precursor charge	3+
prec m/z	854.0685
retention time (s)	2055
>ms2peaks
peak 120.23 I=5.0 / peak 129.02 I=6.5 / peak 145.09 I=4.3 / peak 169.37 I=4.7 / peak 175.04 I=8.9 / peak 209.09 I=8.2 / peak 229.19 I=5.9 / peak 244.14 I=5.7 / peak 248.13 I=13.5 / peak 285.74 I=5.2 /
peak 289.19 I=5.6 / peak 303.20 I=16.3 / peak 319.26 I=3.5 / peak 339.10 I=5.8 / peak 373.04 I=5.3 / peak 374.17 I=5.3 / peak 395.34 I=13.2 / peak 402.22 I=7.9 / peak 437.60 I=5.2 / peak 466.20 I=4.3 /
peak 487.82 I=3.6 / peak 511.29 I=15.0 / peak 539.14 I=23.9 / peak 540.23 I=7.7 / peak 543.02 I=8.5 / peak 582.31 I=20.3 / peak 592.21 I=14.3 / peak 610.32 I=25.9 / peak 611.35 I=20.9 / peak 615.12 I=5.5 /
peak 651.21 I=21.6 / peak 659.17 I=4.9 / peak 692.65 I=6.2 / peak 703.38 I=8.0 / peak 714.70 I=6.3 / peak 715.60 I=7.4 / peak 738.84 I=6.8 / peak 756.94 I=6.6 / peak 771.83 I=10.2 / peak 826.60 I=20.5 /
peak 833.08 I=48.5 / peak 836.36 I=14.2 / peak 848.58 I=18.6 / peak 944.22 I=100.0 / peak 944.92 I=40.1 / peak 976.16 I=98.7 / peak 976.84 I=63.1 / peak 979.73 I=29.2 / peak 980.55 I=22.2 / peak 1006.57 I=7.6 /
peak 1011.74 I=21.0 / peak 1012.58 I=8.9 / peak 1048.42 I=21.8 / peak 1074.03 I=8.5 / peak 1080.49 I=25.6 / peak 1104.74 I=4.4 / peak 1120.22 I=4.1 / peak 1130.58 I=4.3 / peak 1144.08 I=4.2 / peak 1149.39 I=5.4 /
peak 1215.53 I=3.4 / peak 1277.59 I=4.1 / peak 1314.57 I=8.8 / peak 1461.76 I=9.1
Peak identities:
- y1 +R, 175.04
- y2 +Q, 303.20
- y16 2+, 976.16
- y16 3+, 651.21
- y17 2+ +A, 1011.74
- y18 2+ +H, 1080.49
- b2 +SG, 145.09
- b4 +SG, 289.19
- b5 +L, 402.22
- b6 +H, 539.14
- b7 +A, 610.32
- b11 2+, 487.82
- b15 2+, 738.84
- b7-H2O, 592.21
- a6, 511.29
- a7, 582.31
- b6 13C, 540.23
Candidates, best first:
#1 SGSGLHAPPLGMTNRPNM(ox)YMEQR, 45%
#2 SGSGLHAPPLGMTNRPNMYM(ox)EQR, 40%
The fragments leave the site open.
Species: Xenopus laevis; Observed mass: 2559.184 Da

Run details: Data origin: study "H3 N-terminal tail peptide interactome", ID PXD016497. Organism(s): Xenopus laevis. Enzymatic digestion was performed using trypsin. Acquisition: HCD on Orbitrap Fusion. Fragments were measured at unit resolution, so match them within 0.5 m/z.